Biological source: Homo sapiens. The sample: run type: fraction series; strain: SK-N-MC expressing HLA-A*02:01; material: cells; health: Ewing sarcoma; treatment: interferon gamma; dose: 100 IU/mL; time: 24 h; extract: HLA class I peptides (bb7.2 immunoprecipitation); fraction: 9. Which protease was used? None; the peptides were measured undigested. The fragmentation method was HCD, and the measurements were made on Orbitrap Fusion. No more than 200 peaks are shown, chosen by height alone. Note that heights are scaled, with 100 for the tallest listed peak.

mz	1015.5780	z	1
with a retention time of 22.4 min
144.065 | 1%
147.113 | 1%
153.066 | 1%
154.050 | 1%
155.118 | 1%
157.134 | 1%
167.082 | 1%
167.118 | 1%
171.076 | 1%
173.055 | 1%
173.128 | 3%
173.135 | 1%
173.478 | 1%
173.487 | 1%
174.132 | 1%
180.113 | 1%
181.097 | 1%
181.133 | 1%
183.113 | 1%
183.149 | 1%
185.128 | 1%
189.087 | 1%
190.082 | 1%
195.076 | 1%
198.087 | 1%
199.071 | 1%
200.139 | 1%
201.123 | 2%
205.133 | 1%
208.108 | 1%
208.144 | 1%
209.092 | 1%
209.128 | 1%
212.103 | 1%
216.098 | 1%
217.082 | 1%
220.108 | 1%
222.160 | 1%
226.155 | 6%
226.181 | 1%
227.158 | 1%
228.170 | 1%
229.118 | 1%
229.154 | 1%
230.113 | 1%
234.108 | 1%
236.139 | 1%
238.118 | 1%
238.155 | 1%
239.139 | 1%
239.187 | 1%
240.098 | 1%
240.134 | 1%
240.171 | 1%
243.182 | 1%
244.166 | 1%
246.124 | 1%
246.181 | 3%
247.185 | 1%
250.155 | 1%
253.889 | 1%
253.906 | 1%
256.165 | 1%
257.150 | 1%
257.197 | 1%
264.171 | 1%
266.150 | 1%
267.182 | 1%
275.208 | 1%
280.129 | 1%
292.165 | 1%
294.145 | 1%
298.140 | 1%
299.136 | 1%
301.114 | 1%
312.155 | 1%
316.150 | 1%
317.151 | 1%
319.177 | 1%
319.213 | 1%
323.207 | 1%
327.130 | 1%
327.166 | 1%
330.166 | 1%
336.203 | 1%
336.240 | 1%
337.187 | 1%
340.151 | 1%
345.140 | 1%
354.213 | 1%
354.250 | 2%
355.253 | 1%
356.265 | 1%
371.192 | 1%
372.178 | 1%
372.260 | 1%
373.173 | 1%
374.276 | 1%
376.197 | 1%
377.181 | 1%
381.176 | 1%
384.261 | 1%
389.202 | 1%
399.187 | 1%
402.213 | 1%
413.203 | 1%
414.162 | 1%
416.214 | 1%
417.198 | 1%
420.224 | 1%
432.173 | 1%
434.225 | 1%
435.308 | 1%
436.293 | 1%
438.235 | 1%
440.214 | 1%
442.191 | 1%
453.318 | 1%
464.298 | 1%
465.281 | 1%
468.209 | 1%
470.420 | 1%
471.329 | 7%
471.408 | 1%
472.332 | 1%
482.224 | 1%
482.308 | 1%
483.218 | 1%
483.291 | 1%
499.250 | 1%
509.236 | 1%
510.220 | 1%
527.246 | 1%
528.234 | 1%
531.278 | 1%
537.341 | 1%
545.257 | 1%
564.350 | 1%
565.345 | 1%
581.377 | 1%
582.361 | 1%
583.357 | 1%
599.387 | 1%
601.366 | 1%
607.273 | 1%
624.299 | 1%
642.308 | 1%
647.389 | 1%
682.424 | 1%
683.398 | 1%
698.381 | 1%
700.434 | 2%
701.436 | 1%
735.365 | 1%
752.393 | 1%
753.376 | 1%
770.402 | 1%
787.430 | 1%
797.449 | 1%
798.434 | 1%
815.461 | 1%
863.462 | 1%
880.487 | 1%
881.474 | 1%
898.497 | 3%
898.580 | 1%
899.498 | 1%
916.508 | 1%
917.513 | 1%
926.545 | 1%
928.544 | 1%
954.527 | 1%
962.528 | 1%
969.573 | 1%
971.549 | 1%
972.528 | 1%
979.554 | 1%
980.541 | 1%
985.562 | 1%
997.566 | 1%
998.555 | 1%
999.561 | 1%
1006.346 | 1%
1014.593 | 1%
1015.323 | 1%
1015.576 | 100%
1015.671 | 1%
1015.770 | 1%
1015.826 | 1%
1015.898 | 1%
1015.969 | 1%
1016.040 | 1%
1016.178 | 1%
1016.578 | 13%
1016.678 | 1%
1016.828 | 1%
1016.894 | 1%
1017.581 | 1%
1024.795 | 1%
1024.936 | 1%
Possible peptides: {"SLDTQPKKV": "99%"}
Molecular formula: C44H78N12O15
Monoisotopic mass: 1014.5710 Da
Error: -0.2 ppm
Cleavages seen: 8 of 8
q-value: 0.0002
Source protein: Transcription factor E2-alpha (TCF3, P15923)
Protein positions: 165-173
Neutral mass: 1014.571 Da
Annotated peaks: 246.181: y(2); 374.276: y(3); 471.329: y(4); 599.387: y(5); 700.434: y(6); 815.461: y(7); 928.544: y(8); 201.123: b(2); 316.150: b(3); 417.198: b(4); 545.257: b(5); 642.308: b(6); 770.402: b(7); 898.497: b(8); 228.170: y(2)-H2O; 356.265: y(3)-H2O; 453.318: y(4)-H2O; 582.361: y(5)-NH3; 682.424: y(6)-H2O; 797.449: y(7)-H2O; 798.434: y(7)-NH3; 399.187: b(4)-H2O; 527.246: b(5)-H2O; 528.234: b(5)-NH3; 624.299: b(6)-H2O; 752.393: b(7)-H2O; 753.376: b(7)-NH3; 880.487: b(8)-H2O; 881.474: b(8)-NH3; 173.128: a(2); 389.202: a(4); 997.566: precursor-H2O; 998.555: precursor-NH3; 1015.576: precursor; 189.087: DT-CO internal; 199.071: DT-H2O internal; 212.103: TQ-H2O internal; 217.082: DT internal; 226.155: PK internal; 229.118: LD internal; 230.113: TQ internal; 257.197: KK internal; 312.155: LDT-H2O internal; 327.130: DTQ-H2O internal; 327.166: TQP internal; 330.166: LDT internal; 345.140: DTQ internal; 354.213: QPK internal; 354.250: PKK internal; 442.191: DTQP internal; 482.308: QPKK internal; 227.158: PK internal M+1; 247.185: y(2) M+1; 317.151: b(3) M+1; 355.253: PKK internal M+1; 472.332: y(4) M+1; 701.436: y(6) M+1; 899.498: b(8) M+1; 999.561: precursor-NH3 M+1